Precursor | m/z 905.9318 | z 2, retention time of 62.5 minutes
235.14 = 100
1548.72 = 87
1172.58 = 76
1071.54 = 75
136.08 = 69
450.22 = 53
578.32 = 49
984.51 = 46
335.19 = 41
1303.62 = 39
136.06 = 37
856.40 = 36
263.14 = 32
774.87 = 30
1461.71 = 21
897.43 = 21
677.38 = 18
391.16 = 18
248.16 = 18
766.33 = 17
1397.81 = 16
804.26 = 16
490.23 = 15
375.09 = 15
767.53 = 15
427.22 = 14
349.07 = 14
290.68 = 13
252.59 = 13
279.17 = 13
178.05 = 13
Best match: VYSGTMTSGSYVKN[Deamidated]STK, 99%
Modified residues: deamidation on N14; Monoisotopic mass: 1809.8455 Da; Mass error: +2.0 ppm; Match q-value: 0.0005
Peak assignments: 248.16 [y2] | 335.19 [y3] | 450.22 [y4] | 578.32 [y5] | 677.38 [y6] | 984.51 [y9] | 1071.54 [y10] | 1172.58 [y11] | 1303.62 [y12] | 1548.72 [y15] | 774.87 [y15^2+] | 856.40 [y16^2+] | 263.14 [b2] | 490.23 [b5-H2O] | 235.14 [a2] | 391.16 [int GTMT] | 136.08 [imm. Y]

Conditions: The sample originates from Staphylococcus aureus. Sample details: material: cytoplasmic proteins; method: label-free nanoLC-MS/MS. The enzyme used for digestion was trypsin.